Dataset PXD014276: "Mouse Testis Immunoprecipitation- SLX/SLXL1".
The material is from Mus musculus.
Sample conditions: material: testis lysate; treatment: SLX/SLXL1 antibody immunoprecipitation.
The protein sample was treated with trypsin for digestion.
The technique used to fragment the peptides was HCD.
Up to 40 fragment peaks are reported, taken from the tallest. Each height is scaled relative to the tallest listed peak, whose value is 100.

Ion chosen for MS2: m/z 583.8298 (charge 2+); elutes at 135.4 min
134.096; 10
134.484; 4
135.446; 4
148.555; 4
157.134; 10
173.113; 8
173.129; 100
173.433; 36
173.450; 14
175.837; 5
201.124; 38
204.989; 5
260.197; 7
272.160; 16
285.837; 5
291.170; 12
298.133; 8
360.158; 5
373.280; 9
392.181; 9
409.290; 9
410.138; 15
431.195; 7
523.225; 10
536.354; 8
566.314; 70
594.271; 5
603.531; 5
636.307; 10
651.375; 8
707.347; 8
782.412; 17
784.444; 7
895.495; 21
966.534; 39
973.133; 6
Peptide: SLALMDYLIK
Probability correct: 0.99
Calculated mass: 1165.6417 Da; Precursor error: +2.9 ppm; Intensity explained: 54%; Backbone bonds with an ion: 6 of 9; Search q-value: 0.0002; Protein: ENTH domain containing 1 (Enthd1, E9Q1Z2); Protein positions: 74-83; Neutral mass: 1165.645 Da
Ion assignments:
a2	173.129
b2	201.124
y2	260.197
b3	272.160
internal LMD	360.158
y3	373.280
internal DYL	392.181
internal MDY	410.138
internal ALMD	431.195
internal LMDY	523.225
y5	651.375
y6	782.412
y7	895.495
y8	966.534